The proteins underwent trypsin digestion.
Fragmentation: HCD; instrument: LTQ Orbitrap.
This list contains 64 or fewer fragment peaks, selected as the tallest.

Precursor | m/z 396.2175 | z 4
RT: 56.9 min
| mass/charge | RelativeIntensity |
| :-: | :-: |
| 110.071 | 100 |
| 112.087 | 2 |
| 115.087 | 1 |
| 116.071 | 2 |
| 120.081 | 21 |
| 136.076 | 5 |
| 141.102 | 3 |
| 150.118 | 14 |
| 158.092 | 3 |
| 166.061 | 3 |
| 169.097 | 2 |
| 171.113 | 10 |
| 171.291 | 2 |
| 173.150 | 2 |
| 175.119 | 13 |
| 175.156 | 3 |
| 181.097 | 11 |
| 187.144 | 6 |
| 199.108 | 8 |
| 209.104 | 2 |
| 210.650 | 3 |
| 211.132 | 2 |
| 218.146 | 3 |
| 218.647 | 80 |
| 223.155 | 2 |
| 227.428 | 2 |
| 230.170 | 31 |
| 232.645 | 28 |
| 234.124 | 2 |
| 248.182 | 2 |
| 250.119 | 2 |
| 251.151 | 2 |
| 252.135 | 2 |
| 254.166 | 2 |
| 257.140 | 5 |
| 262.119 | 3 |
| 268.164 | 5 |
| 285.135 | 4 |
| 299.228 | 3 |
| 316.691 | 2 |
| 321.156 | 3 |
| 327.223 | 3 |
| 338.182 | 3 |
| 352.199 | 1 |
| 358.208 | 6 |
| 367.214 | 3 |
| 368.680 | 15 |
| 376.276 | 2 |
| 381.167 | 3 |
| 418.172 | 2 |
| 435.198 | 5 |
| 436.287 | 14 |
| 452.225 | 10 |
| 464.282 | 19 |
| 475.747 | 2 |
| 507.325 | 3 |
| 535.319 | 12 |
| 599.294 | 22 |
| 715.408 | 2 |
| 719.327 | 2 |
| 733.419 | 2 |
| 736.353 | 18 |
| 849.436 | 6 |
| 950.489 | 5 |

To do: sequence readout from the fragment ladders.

Neutral precursor mass: 1580.841 Da, from m/z 396.2175 at charge 4+.

Here is the y series, read from the C-terminus and starting from water plus a proton (19.018):
y1 175.119: +156.101 = R
y2 338.182: +163.063 = Y
y3 452.225: +114.043 = N
y4 599.294: +147.069 = F
y5 736.353: +137.059 = H
y6 849.436: +113.083 = L/I
y7 950.489: +101.053 = T
The whole peptide (MH+) lies 631.36 above the last y ion, matching an unread stretch

b-ion ladder, read starting at the N-terminus, from a single proton (1.007):
b1 327.223: +326.216 = P with the terminal +229.16
b2 464.282: +137.059 = H
b3 535.319: +71.037 = A
b5 733.419: +198.100 = maybe P + T; order not shown

Across the two ladders, b 535.319 to the complement of y 950.489: 97.05 = P

So the match is (+229.16)-PHAPTIHFNYR, and its mass works out to 1580.841 Da. The steps do not tell L from I, so the letters chosen there are not shown by the ladders.

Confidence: near certain, 99%
Ion assignments: 110.071 -> H immonium, 230.170 -> whole tag, 232.645 -> b2++, 599.294 -> y4, 120.081 -> F immonium, 464.282 -> b2, 736.353 -> y5, 368.680 -> y5++, 436.287 -> a2, 175.119 -> y1, 535.319 -> b3, 181.097 -> PT-H2O internal, 452.225 -> y3, 171.113 -> PT-CO internal, 199.108 -> PT internal, 849.436 -> y6, 358.208 -> b5-H2O++, 136.076 -> Y immonium, 257.140 -> HF-CO internal, 950.489 -> y7, 268.164 -> b3++, 435.198 -> y3-NH3, 285.135 -> HF internal, 367.214 -> b5++, 158.092 -> y1-NH3, 338.182 -> y2, 321.156 -> y2-NH3, 507.325 -> a3, 141.102 -> AP-CO internal, 262.119 -> FN internal, 327.223 -> b1, 299.228 -> a1, 719.327 -> y5-NH3, 251.151 -> IH internal, 316.691 -> b4++, 733.419 -> b5, 169.097 -> AP internal, 112.087 -> R-NH3 immonium, 223.155 -> IH-CO internal, 715.408 -> b5-H2O, 209.104 -> HA internal, 234.124 -> FN-CO internal, 475.747 -> y7++, 352.199 -> TIH internal